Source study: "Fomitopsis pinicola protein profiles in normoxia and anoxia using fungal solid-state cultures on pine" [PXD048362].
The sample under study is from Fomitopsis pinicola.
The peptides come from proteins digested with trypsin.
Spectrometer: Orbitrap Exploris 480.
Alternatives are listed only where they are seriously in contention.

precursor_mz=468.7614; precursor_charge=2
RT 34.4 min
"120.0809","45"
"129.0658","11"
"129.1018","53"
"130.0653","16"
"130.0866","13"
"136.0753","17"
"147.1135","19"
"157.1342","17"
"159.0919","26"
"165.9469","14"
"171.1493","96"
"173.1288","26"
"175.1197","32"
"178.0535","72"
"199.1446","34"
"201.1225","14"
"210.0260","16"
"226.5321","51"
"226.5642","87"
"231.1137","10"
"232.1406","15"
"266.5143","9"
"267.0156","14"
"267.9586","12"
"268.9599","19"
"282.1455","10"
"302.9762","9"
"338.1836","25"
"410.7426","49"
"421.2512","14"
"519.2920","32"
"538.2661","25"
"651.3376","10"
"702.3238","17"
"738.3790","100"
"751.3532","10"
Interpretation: VVSIAEYR, firm, 99%
Modified residues: none; Elemental formula: C42H69N11O13; Error: +0.7 ppm; Backbone bonds with an ion: 4 of 7; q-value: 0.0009; Precursor neutral mass: 935.508 Da
Annotated peaks: 738.38: y6, 171.15: a2, 199.14: b2, 175.12: y1, 338.18: y2, 538.27: y4, 136.08: Imm-Y